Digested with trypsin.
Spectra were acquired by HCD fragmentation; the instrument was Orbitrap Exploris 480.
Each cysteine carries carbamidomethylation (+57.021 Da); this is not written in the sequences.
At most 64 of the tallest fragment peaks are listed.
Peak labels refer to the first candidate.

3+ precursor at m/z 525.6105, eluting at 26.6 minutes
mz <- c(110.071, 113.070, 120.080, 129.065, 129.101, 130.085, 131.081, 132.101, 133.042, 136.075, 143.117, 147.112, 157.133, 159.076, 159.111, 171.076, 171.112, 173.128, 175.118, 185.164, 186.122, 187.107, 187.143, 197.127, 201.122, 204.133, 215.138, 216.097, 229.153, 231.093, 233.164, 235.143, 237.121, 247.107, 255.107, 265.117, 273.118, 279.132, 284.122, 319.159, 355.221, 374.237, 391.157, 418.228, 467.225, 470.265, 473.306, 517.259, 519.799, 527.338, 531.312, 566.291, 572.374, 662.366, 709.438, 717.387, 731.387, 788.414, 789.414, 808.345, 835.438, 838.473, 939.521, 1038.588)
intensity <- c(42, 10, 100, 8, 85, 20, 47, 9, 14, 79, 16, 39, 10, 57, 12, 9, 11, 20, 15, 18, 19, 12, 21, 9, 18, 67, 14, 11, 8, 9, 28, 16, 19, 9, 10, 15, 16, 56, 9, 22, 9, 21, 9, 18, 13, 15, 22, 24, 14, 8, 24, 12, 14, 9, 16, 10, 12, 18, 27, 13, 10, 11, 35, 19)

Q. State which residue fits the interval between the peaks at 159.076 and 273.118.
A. The gap comes to 114.042. The residue that fits is asparagine (N), residue mass 114.043.

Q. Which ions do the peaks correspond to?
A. imm. H 110.071 | y1-H2O 129.101 | y1-NH3 130.085 | a2 131.081 | imm. Y 136.075 | internal-GI-CO 143.117 | y1 147.112 | b2 159.076 | y3++ 159.111 | internal-GI 171.112 | internal-VT-CO 173.128 | y2-H2O 186.122 | y2-NH3 187.107 | internal-VT 201.122 | y2 204.133 | internal-NT 216.097 | internal-TY-CO 237.121 | internal-TY-H2O 247.107 | b3-H2O 255.107 | internal-TY 265.117 | b3 273.118 | y7++ 355.221 | y4 374.237 | internal-VTEH 467.225 | y9++ 470.265 | y5 473.306 | y10++ 519.799 | y6 572.374 | y7 709.438 | y8 838.473 | y9 939.521 | y10 1038.588

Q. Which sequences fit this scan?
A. TGNTYVTEHVVGIGK, 99%

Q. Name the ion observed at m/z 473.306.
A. m/z 473.306 is assigned as y5, that is, the last 5 residues (VGIGK), charge 1+.

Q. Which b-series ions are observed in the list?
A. b2 and b3.

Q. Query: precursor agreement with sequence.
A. Compared with the calculated m/z (525.6106), the error amounts to -0.2 ppm.